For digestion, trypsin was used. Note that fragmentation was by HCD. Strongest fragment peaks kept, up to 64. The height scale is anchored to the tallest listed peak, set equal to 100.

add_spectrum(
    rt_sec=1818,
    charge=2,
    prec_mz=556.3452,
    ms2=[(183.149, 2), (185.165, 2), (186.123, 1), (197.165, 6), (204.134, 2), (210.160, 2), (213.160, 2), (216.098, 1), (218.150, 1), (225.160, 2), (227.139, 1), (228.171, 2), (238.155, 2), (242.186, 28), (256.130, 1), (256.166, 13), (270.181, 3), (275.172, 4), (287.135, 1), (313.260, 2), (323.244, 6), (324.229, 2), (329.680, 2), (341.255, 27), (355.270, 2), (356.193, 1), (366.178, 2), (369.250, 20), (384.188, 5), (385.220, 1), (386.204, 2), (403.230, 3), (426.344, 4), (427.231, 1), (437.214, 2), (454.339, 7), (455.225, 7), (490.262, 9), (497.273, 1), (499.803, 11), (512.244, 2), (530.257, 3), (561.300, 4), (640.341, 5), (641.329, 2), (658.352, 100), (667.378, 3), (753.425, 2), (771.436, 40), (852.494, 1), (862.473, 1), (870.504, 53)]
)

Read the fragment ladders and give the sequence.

From precursor m/z 556.3452 and charge 2+, the neutral mass comes to 1110.676 Da.

Start at 19.018 (water plus a proton) and follow the y series from the C-terminus:
y2 204.134: +185.116 = possibly G + K
y3 275.172: +71.038 = A
y4 403.230: +128.058 = Q
y5 490.262: +87.032 = S
y6 561.300: +71.038 = A
y7 658.352: +97.052 = P
y8 771.436: +113.084 = L/I
y9 870.504: +99.068 = V
From the last y ion to the intact peptide (MH+): 241.18 = possibly K + L/I

Beginning at a proton (1.007), read the b ions from the N-terminus:
b2 242.186: +241.179 = possibly K + L/I
b3 341.255: +99.069 = V
b4 454.339: +113.084 = L/I

Partial sequence: <241.179>VLPASQA<185.116>. L is written for L/I.

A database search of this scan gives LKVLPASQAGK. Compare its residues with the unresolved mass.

241.179 = LK (calculated 241.179)
185.116 = GK (calculated 185.116)
Whole peptide: calculated 1110.676 Da, measured 1110.676.

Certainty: near certain, 99%
Assigned peaks: int. VL-CO (185.165); y2-H2O (186.123); y2 (204.134); int. VL (213.160); int. SQ (216.098); b2-NH3 (225.160); int. KV (228.171); b2 (242.186); int. PAS (256.130); y3 (275.172); int. ASQ (287.135); a3 (313.260); b3-H2O (323.244); b3-NH3 (324.229); y7++ (329.680); b3 (341.255); int. PASQ (384.188); y4-H2O (385.220); y4-NH3 (386.204); y4 (403.230); a4 (426.344); b4 (454.339); int. PASQA (455.225); y5 (490.262); y10++ (499.803); int. PASQAG (512.244); y6 (561.300); y7-H2O (640.341); y7-NH3 (641.329); y7 (658.352); y8-H2O (753.425); y8 (771.436); y9-H2O (852.494); y9 (870.504)